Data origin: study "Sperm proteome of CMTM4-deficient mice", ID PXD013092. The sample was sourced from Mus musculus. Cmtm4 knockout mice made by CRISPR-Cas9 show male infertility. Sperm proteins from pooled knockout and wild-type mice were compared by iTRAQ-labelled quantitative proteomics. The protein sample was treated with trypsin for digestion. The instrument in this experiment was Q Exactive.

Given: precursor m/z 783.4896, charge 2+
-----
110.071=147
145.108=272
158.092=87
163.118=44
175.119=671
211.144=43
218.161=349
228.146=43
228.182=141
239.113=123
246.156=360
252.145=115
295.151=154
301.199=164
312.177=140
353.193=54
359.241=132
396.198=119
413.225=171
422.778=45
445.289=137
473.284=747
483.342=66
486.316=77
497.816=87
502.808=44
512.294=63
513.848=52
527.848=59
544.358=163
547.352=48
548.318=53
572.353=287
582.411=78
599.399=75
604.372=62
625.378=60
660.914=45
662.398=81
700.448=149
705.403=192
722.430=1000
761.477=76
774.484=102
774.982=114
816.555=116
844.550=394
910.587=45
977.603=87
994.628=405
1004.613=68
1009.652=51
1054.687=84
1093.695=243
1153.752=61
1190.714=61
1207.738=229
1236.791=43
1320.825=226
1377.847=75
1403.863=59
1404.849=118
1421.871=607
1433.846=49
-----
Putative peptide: (+144.10)-TLNVK(+144.10)PLVTHR
Match probability: 0.99
Lower-ranked matches: nothing close
Modifications: an iTRAQ 4-plex tag on the N-terminus and an iTRAQ 4-plex tag on K5 | Chemical formula: C65[13C]6H124N20[15N]2O17 | Theoretical neutral mass: 1564.9657 Da | Error: -0.7 ppm | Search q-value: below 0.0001 | From protein: Sorbitol dehydrogenase (Sord, Q64442) | Protein's organism: Mus musculus
Fragment annotation: {"imm H": 110.071, "whole tag": 145.108, "y1-17": 158.092, "y1": 175.119, "int(PL)": 211.144, "a1": 218.161, "int(TH)": 239.113, "b1": 246.156, "y2-17": 295.151, "y2": 312.177, "b2": 359.241, "y3-17": 396.198, "y3": 413.225, "b5(2+)": 422.778, "a3": 445.289, "b3": 473.284, "int(K(+144.10)PL)": 483.342, "int(NVK(+144.10))": 486.316, "y7(2+)": 497.816, "y4": 512.294, "b7(2+)": 527.848, "a4": 544.358, "y8(2+)": 547.352, "int(PLVTH)": 548.318, "b4": 572.353, "int(VK(+144.10)PL)": 582.411, "int(LNVK(+144.10))": 599.399, "y9(2+)": 604.372, "y5": 625.378, "y10(2+)": 660.914, "y6-17": 705.403, "y6": 722.430, "prec-18(2+)": 774.484, "prec-17(2+)": 774.982, "a5": 816.555, "b5": 844.550, "y7-17": 977.603, "y7": 994.628, "b7": 1054.687, "y8": 1093.695, "b8": 1153.752, "y9-17": 1190.714, "y9": 1207.738, "b9-18": 1236.791, "y10": 1320.825}